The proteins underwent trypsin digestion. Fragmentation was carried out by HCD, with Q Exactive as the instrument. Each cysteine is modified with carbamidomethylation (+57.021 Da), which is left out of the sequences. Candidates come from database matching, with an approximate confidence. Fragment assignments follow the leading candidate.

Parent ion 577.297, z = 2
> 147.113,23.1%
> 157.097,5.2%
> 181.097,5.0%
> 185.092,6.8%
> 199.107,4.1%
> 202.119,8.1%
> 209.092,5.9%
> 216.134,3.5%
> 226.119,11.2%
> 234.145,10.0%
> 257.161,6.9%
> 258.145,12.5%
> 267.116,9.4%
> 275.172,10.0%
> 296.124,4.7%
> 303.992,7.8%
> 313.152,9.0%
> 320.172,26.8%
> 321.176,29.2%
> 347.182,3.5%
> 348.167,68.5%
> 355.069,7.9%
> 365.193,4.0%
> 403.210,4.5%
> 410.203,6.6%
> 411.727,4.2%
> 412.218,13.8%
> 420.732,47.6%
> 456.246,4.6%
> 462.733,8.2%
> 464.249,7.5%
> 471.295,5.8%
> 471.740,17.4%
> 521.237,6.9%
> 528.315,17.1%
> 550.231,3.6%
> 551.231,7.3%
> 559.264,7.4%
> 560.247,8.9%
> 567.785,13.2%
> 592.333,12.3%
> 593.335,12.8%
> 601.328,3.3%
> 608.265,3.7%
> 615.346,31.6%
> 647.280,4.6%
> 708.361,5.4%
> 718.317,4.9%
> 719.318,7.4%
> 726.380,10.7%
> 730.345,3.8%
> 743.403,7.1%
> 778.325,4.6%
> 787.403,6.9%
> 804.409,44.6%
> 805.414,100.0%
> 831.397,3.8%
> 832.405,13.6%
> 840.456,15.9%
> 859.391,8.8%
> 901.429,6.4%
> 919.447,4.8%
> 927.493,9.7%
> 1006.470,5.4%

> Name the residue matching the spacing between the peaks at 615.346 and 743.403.
Observed difference: 128.057. Matching residue: glutamine (Q). Residue mass: 128.059.

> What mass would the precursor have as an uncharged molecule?
Mass (neutral) 1152.579 Da, computed as (m/z − 1.00728) × 2.

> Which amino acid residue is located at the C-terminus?
Lysine, written K.

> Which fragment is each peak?
147.113 y1+
275.172 y2+
471.295 y4+
528.315 y5+
615.346 y6+
743.403 y7+
840.456 y8+
420.732 y8++
927.493 y9+
464.249 y9++
257.161 y2-H2O+
258.145 y2-NH3+
726.380 y7-NH3+
411.727 y8-H2O++
412.218 y8-NH3++
209.092 b2-H2O+
296.124 b3-H2O+
521.237 b5-H2O+
608.265 b6-H2O+
199.107 a2+
313.152 internal-SPQ
410.203 internal-PSPQ

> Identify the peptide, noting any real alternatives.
{"EPSPQSGPVQK": "99%"}

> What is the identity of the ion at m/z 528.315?
The m/z 528.315 peak is y5+, meaning the last 5 residues (GPVQK), charge 1+.

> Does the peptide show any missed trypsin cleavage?
The peptide contains none.